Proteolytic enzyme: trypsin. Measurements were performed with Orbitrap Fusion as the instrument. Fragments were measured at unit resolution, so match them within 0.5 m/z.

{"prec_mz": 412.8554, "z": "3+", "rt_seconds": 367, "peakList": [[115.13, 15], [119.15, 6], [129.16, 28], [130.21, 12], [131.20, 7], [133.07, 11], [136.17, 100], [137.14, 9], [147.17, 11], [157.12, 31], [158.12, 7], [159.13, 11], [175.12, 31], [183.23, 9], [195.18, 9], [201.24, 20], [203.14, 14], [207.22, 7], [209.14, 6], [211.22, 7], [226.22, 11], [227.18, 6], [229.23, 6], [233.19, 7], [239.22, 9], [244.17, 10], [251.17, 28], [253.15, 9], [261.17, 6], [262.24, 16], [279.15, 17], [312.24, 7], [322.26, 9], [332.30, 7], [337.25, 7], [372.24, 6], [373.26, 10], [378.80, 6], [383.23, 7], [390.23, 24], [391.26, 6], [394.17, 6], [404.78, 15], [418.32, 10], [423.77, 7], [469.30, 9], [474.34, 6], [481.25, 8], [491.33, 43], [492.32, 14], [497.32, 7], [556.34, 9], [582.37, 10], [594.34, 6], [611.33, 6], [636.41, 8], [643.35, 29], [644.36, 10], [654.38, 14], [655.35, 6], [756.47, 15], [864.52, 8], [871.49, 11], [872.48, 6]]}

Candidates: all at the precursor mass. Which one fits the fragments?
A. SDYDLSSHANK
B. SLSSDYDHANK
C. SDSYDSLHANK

A

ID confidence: confident
Assigned peaks: 129.16 is y(1)-H2O | 136.17 is immonium Y | 147.17 is y(1) | 175.12 is a(2) | 203.14 is b(2) | 244.17 is y(2)-NH3 | 253.15 is y(7)+++ | 261.17 is y(2) | 322.26 is y(6)++ | 378.80 is y(7)++ | 469.30 is y(4) | 481.25 is b(4) | 556.34 is y(5) | 594.34 is b(5) | 643.35 is y(6) | 644.36 is y(6) iso1 | 756.47 is y(7) | 871.49 is y(8) | 872.48 is y(8) iso1